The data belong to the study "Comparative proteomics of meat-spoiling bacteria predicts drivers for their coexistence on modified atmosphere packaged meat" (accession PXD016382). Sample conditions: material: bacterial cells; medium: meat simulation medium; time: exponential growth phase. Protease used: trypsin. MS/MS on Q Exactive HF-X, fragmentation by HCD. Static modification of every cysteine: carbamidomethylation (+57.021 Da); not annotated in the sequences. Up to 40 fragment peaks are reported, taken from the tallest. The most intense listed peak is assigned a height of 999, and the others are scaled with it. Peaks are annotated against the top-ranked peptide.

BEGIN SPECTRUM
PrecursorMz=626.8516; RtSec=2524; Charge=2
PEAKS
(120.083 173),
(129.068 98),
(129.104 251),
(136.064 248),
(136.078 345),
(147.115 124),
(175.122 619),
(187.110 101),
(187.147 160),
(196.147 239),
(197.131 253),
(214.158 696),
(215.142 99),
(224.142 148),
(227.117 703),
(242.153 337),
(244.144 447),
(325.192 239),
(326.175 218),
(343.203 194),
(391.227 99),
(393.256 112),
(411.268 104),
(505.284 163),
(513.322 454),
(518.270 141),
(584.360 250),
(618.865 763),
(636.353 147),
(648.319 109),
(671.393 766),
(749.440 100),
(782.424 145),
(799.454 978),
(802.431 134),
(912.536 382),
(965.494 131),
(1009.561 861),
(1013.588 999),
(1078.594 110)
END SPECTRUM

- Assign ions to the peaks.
  175.122 -> y1 +R, 636.353 -> y5, 749.440 -> y6 +I, 1009.561 -> y8 +PY, 505.284 -> y8++, 244.144 -> b2 +SR, 802.431 -> b7, 965.494 -> b8 +Y, 227.117 -> b2-NH3, 136.078 -> imm. Y

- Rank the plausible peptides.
  SRPYIANYLR
Confidence in the match: 99%

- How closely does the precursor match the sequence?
  Theory gives m/z 626.8435; the error is then +13.0 ppm.

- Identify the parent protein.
  ParB/RepB/Spo0J family partition protein (MX635_09095, A0AAW8RDI1, Carnobacterium divergens), residues 159 to 168; number of other genes with the same peptide: 3.

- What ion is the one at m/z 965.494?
  Assignment for m/z 965.494: b8, i.e. the first 8 residues (SRPYIANY), charge 1+.